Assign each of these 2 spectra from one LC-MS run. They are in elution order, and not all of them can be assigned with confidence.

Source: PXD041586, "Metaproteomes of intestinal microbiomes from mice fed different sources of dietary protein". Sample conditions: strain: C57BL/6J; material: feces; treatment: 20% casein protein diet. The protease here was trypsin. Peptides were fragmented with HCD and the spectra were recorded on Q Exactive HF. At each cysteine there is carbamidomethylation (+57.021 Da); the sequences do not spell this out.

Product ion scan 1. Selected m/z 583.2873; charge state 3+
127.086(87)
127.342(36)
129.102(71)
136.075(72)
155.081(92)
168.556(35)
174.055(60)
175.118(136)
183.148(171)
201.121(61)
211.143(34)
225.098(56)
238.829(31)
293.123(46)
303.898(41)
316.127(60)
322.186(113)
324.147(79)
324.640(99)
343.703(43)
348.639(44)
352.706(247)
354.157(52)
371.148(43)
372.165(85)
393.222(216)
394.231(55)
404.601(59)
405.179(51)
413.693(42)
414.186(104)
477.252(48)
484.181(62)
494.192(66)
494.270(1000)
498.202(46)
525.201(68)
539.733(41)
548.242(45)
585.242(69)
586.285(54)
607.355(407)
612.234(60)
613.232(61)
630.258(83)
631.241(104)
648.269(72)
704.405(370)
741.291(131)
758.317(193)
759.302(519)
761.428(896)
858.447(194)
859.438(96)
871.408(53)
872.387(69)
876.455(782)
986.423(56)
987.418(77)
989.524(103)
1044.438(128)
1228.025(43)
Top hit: FSHSGN(+0.98)QLDGPITAFR
Confidence: 90%
Close rivals: FSHSGNQ(+0.98)LDGPITAFR, 10%
Too few site-determining ions to place the modification firmly.
Formula: C77H114N22O25 | Share of listed intensity explained: 75% | Measured neutral mass: 1746.840 Da | Residues the ladder does not order: F1-H3, S4-N6
Fragment annotation, taking the likeliest candidate:
* 127.086 = internal-GP-CO
* 155.081 = internal-GP
* 175.118 = y1
* 183.148 = internal-PI-CO
* 211.143 = internal-PI
* 225.098 = internal-SH
* 316.127 = b6++
* 322.186 = y2
* 343.703 = y6-H2O++
* 352.706 = y6++
* 354.157 = b3-H2O
* 371.148 = b7-H2O++
* 372.165 = b3
* 393.222 = y3
* 494.270 = y4
* 498.202 = b5-H2O
* 607.355 = y5
* 613.232 = b6-H2O
* 631.241 = b6
* 704.405 = y6
* 741.291 = b7-H2O
* 759.302 = b7
* 761.428 = y7
* 858.447 = y8-H2O
* 859.438 = y8-NH3
* 872.387 = b8
* 876.455 = y8
* 987.418 = b9
* 1044.438 = b10

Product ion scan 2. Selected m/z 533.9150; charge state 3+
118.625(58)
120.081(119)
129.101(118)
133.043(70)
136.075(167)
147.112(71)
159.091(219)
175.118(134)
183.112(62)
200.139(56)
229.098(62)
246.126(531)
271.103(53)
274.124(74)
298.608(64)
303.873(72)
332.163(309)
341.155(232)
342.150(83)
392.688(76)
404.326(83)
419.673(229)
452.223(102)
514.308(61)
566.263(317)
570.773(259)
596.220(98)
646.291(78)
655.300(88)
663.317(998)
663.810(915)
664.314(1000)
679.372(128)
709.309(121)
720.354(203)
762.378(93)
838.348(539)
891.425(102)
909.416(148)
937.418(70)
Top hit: unidentified
Measured neutral mass: 1598.723 Da